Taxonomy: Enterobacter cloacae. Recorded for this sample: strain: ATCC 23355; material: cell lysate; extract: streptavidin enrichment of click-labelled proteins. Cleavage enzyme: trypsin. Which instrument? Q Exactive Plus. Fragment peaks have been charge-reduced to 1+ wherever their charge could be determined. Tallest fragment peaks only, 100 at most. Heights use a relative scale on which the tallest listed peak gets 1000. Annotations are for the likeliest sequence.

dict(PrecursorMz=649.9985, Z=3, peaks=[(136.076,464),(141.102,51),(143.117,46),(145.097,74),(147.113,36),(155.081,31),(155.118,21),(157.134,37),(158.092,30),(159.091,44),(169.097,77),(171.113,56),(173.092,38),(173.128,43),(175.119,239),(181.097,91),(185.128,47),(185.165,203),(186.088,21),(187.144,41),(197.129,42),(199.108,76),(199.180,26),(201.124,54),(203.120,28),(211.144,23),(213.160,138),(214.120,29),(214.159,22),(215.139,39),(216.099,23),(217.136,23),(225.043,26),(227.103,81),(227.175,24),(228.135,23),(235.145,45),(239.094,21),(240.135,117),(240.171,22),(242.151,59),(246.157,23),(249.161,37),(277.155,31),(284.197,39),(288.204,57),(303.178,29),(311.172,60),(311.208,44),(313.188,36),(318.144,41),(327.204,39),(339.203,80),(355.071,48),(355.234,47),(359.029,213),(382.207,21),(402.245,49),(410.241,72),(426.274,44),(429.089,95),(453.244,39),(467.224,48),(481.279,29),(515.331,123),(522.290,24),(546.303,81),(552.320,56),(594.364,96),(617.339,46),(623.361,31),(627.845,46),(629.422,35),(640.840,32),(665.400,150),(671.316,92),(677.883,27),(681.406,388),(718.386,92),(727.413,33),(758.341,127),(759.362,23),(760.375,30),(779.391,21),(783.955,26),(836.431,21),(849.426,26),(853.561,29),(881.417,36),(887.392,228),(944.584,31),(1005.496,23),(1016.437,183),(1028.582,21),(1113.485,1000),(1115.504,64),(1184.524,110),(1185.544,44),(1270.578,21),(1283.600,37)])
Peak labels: 175.119: y1 | 467.224: y3 | 671.316: y5 | 758.341: y6 | 887.392: y7 | 1016.437: y8 | 1113.485: y9 | 1184.524: y10 | 1283.600: y11 | 213.160: b2 | 284.197: b3 | 355.234: b4 | 426.274: b5 | 594.364: b7 | 665.400: b8 | 158.092: y1-NH3 | 185.165: a2 | 141.102: internal AP-CO | 143.117: internal VA-CO | 169.097: internal AP | 171.113: internal VA | 199.108: internal PE-CO | 214.120: internal AAA | 227.103: internal PE | 240.135: internal AAP | 242.151: internal VAA | 311.172: internal AAAP | 313.188: internal VAAA | 339.203: internal PAAV | 410.241: internal PAAVA | 136.076: imm Y
ID: LVAAAPAAVAPEESGFYER 0.99
PTMs: none | Elemental formula: C88H134N22O28 | Mass error: -0.1 ppm | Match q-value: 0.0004 | Protein's organism: Enterobacter cloacae | Neutral mass: 1946.974 Da | Order not fixed by the main ion series: L1-V2, P6-A7, G15-F16, Y17-E18